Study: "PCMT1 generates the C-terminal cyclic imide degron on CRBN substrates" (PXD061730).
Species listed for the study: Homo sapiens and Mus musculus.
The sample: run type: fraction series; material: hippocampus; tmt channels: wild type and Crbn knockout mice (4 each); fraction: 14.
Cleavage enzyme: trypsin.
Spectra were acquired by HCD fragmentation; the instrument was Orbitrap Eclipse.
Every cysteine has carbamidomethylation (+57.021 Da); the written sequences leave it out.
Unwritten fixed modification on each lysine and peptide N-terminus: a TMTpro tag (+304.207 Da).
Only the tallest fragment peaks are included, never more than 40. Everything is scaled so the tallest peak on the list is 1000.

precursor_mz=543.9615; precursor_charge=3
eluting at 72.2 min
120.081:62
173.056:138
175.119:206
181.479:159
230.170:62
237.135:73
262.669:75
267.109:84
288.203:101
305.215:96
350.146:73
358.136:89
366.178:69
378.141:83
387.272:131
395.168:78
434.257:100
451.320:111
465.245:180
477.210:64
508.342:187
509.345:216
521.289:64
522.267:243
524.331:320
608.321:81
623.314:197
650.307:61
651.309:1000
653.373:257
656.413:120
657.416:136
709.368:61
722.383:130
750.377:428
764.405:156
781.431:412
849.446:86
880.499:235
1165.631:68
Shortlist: {"CGEVVQEHVIR": "confident"}
Modifications: only the fixed ones; Formula: C63[13C]7H117N19[15N]2O21S; Precursor error: -0.2 ppm; Share of listed intensity explained: 71%; Bond coverage: 10 of 10; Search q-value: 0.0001; Species: Mus musculus; Precursor neutral mass: 1628.863 Da; Order not shown by the fragments: none
Fragment annotation: y(1) at 175.119, y(2) at 288.203, y(3) at 387.272, y(4) at 524.331, y(4)++ at 262.669, y(5) at 653.373, y(6) at 781.431, y(7) at 880.499, y(10) at 1165.631, b(1) at 465.245, b(2) at 522.267, b(3) at 651.309, b(4) at 750.377, b(5) at 849.446, y(6)-NH3 at 764.405, a(3) at 623.314, a(4) at 722.383, internal-HV at 237.135, internal-EH at 267.109, internal-EHV at 366.178, internal-QEH at 395.168, tag ion at 305.215